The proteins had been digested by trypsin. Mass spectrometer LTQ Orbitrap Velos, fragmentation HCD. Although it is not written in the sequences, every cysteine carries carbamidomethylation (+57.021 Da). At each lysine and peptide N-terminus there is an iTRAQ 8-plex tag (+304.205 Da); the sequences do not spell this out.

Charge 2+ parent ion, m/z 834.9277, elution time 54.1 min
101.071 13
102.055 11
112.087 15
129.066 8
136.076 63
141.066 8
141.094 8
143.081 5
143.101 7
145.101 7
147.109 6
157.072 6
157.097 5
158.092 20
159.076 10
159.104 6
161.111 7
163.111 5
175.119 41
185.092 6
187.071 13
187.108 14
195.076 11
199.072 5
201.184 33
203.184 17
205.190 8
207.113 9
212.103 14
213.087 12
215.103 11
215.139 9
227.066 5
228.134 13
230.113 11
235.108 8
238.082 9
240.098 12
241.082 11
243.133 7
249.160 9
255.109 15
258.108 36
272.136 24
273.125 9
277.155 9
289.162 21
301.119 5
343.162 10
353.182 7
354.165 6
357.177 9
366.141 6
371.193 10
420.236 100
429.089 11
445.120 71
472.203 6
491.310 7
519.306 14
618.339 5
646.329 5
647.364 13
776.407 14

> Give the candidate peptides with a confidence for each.
DVQELYAAGENR
Posterior probability: 99%

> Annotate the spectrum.
y1 = 175.12, y2 = 289.16, b1 = 420.24, b2 = 519.31, b3 = 647.36, b4 = 776.41, y1-NH3 = 158.09, y2-NH3 = 272.14, a2 = 491.31, int(AGE-H2O) = 240.10, int(AGE) = 258.11, int(QEL-H2O) = 353.18, int(VQE) = 357.18, int(QEL) = 371.19, immonium Q = 101.07, immonium E = 102.06, immonium R-NH3 = 112.09, immonium Y = 136.08

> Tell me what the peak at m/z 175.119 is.
What appears at m/z 175.119 is y1, namely the last residue (R), charge 1+.

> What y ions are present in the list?
y1 and y2.

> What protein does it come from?
Annexin (Anxa11, F7FLB7, Rattus norvegicus), residues 461 to 472; it is shared, with other genes numbering 1.

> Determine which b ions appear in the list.
b1, b2, b3 and b4.